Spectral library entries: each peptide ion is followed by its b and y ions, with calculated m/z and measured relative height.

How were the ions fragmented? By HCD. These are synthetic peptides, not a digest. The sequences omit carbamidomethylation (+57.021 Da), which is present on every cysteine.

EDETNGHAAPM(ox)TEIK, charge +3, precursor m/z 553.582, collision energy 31
147.113 24 y1
245.077 6 b2
260.197 37 y2
367.691 62 y6++
389.239 4 y3
403.210 5 y7++
490.287 16 y4
507.258 9 y9++
535.769 33 y10++
592.790 15 y11++
637.323 8 y5
643.314 15 y12++
734.375 100 y6
805.412 26 y7
876.450 30 y8

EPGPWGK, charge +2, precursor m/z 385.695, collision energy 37
147.113 31 y1
204.134 100 y2
244.137 16 y4++
321.174 4 y6++
390.214 32 y3
487.266 15 y4
544.288 36 y5

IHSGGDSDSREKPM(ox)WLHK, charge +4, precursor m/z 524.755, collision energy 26
147.113 16 y1
251.150 58 b2
338.182 9 b3
414.215 4 y6++
443.236 56 y10+++
510.589 18 y12+++
567.252 8 b6
567.255 8 b15+++
615.956 100 y16+++
650.636 16 b17+++
769.311 14 b8
850.378 6 b15++

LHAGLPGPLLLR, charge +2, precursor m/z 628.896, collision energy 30
175.119 9 y1
251.150 88 b2
288.203 3 y2
322.187 30 b3
379.209 26 b4
492.293 58 b5
572.353 38 y11++
668.445 3 y6
765.498 100 y7
878.582 5 y8
935.604 28 y9
1006.641 63 y10

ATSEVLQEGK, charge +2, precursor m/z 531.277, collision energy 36
147.113 10 y1
173.092 54 b2
204.134 39 y2
260.124 2 b3
287.663 1 y5++
333.177 52 y3
337.198 2 y6++
389.167 7 b4
461.235 48 y4
488.235 3 b5
574.320 100 y5
601.319 1 b6
673.388 79 y6
802.430 28 y7
889.463 64 y8
990.510 3 y9